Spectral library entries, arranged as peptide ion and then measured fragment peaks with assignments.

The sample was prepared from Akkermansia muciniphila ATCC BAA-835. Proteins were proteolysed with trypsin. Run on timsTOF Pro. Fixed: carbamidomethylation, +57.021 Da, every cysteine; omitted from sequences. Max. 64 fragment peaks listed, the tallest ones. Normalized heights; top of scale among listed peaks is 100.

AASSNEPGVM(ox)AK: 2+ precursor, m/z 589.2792
271.137 3
272.090 2
277.669 2
313.119 3
315.125 2
365.181 9 y3
386.169 3
396.153 4
397.150 2
413.178 2 b5-H2O
414.158 4 b5-NH3
414.183 2
418.155 6 int. SSNE
428.175 2 int. SNEP
432.210 3
477.238 2
489.196 8
497.282 2
515.209 4
521.275 5 y5
524.207 2
525.187 5
532.232 4 a6
542.219 3 b6-H2O
543.199 13 b6-NH3
544.759 2 y11-H2O++
545.250 2 y11-NH3++
549.501 3
554.303 6
554.328 15 y6-CH4SO
557.276 4 prec-CH4SO++
558.769 2
559.251 5
560.227 14 b6
560.256 5
570.260 7
580.270 11 prec-H2O++
584.308 2
586.465 2
618.324 100 y6
642.779 2
643.299 2
653.372 2
681.653 3
711.351 3
729.362 5 y7-H2O
747.368 15 y7
751.325 4
752.834 2
754.360 2
767.288 3
781.425 2
785.380 2 a9
797.408 4 y8-CH4SO
813.369 3 b9
861.413 14 y8
894.470 12
948.447 7 y9
1017.458 9 y10-H2O
1035.473 18 y10
1096.509 4
1141.519 14
1160.535 12
1177.546 28 prec
Est. probability: 99%

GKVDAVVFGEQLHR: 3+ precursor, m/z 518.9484
226.122 3
266.112 3
268.159 3
285.192 4 b3
286.139 7 int. VDA
287.139 4
312.177 9 y2
331.236 5
351.203 3
357.216 10
385.208 9 int. VDAV
400.220 3 b4
425.259 10 y3
433.203 3 int. VFGE
446.264 4
453.246 2 b5-H2O
461.764 3
471.253 11 b5
482.255 3
484.276 3
510.289 7
524.303 3
535.287 7
542.327 5 a6
545.326 5
553.295 4 b6-NH3
553.317 20 y4
570.322 40 b6
578.312 6 y10++
592.303 3
592.345 4
635.828 8 y11++
641.364 2
641.397 7 a7
650.373 4
658.408 3
664.330 5
666.378 3
669.391 28 b7
676.353 2 y12-H2O++
682.358 14 y5
689.334 4
707.366 8
722.358 8 y6-NH3
739.381 60 y6
755.434 2
755.464 13
778.403 9
812.484 36
815.455 3
816.459 6 b8
867.439 4
869.421 6 y7-NH3
873.485 5 b9
886.448 66 y7
923.520 6
940.544 15
985.520 30 y8
1037.595 100
1084.585 5 y9
1085.585 5 y9 13C
1252.630 3 y11-H2O
1369.721 18 y12
1555.834 14
Est. probability: 99%

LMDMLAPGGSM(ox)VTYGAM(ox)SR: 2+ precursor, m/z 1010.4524
284.189 2
342.204 2
360.158 2 b3
410.192 2
426.236 2
431.194 4 int. DMLA
433.190 2
436.195 2
491.185 4
491.200 3 b4
495.256 2
514.314 2
524.307 3
525.311 4
527.276 2
537.246 3 y5
543.308 4
544.278 10
562.232 13
576.286 5 a5
579.281 2
604.282 14 b5
612.303 2
616.254 2 y12-NH3++
630.295 3
638.354 2
647.319 7
656.363 5
657.298 7
673.298 19 y13++
673.797 20 y13++ 13C
675.320 40 b6
676.299 2
677.299 4
688.337 2
700.306 6 y6
709.808 3
733.313 2
765.351 2 y15++
766.862 2
770.397 5
787.399 7
789.392 2
801.353 4 y7
809.903 2
829.383 2 b8
863.423 3
888.402 2 y17++
897.951 4
983.532 2
1003.948 2
1012.483 4
1232.510 3
1346.583 4
1416.621 20 y14
1459.694 3
1660.746 5 y16
1722.851 8
1806.749 2
1955.881 5
2000.880 10
2018.896 100
2020.034 34
2020.042 39
Est. probability: 99%

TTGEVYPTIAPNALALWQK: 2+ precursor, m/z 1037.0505
217.102 2
270.108 1
275.170 1 y2
288.122 3
298.177 1
323.130 2
359.195 2
361.165 2
366.171 1
369.177 2
371.159 6 b4-H2O
389.167 9 b4
435.188 1
442.224 2
447.255 1
460.243 1
461.249 8 y3
470.223 3 b5-H2O
488.234 28 b5
524.234 1
533.241 1
538.292 1
546.293 3
552.223 5
552.246 1
574.335 5 y4
605.284 7
607.277 4
615.275 6
623.302 14 a6
625.261 1
633.280 19 b6-H2O
634.303 1
645.370 5 y5
649.337 2
651.296 65 b6
712.919 3
748.346 4 b7
758.455 2 y6
781.898 1
794.935 3
821.407 1 a8
843.471 2
849.401 4 b8
850.486 2
900.465 1
934.480 2 a9
944.470 8 b9-H2O
962.479 13 b9
965.005 1
1015.503 2 b10-H2O
1029.530 2
1029.557 2
1033.514 12 b10
1039.550 1
1040.587 6 y9
1041.576 6
1111.630 11 y10
1139.501 1
1422.801 24 y13
1585.868 15 y14
1870.975 3 y17
2055.074 3
2073.095 100 prec
Est. probability: 99%

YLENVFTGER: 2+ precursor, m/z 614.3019
243.133 2 int. LE
249.161 37 a2
277.154 25 b2
325.150 3
357.173 6 int. LEN
361.182 15 y3
389.174 3
406.197 19 b3
445.208 4 y4-NH3
457.205 3
457.247 2
458.221 3
462.233 18 y4
465.707 2
473.262 2
475.216 5
476.229 8 y8++
490.259 3
492.244 3 a4
503.213 8 b4-NH3
506.224 2
520.239 7 b4
521.229 3
533.237 2
556.256 2
561.360 3
569.714 2
573.308 2
574.285 10
583.267 5
588.698 2
591.791 2
592.264 2
602.282 8 b5-NH3
605.292 8 prec-H2O++
606.208 2
609.296 100 y5
618.276 7
619.303 24 b5
632.580 2
659.354 2
690.354 2 y6-H2O
703.366 2
708.365 24 y6
709.352 4
718.343 4
749.353 2 b6-NH3
788.351 3
797.324 2
805.379 4 y7-NH3
822.389 5
822.410 49 y7
850.389 4 b7-NH3
921.436 3
933.423 12
951.451 78 y8
962.410 7
1064.534 13 y9
1081.340 4
1113.597 3
1147.461 3
1209.575 17
1226.442 15
1227.595 62 prec
Est. probability: 99%

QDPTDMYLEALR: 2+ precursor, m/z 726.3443
244.092 5 b2
282.179 2
296.124 4
314.122 2
314.139 11
315.135 6
341.143 2 b3
359.239 10 y3
397.167 4
419.191 3
425.162 3 b4-NH3
426.166 4
446.173 2
450.155 2
453.249 2
470.266 2 y4-H2O
488.279 16 y4
491.286 3
520.237 3
522.180 17
523.209 2
524.189 2
531.737 2
538.724 3
539.205 7 b5-H2O
540.190 26 b5-NH3
556.287 3
557.220 2 b5
558.236 2
580.231 3
587.293 2
594.774 2
595.792 10 y10-H2O++
601.337 3
601.367 31 y5
640.230 2
645.333 2
650.801 2
670.702 2
671.224 3 b6-NH3
672.231 7
684.759 2
688.258 4 b6
708.799 3
717.391 3
721.313 3
728.400 4
746.404 3
764.426 27 y6
820.393 5
828.413 2
834.291 8 b7-NH3
885.491 3
895.470 21 y7
933.481 8
947.384 2 b8-NH3
1010.493 9 y8
1111.500 3
1111.538 7 y9
1208.592 4
1208.596 93 y10
1323.628 7 y11
1433.665 100
1451.677 67 prec
Est. probability: 99%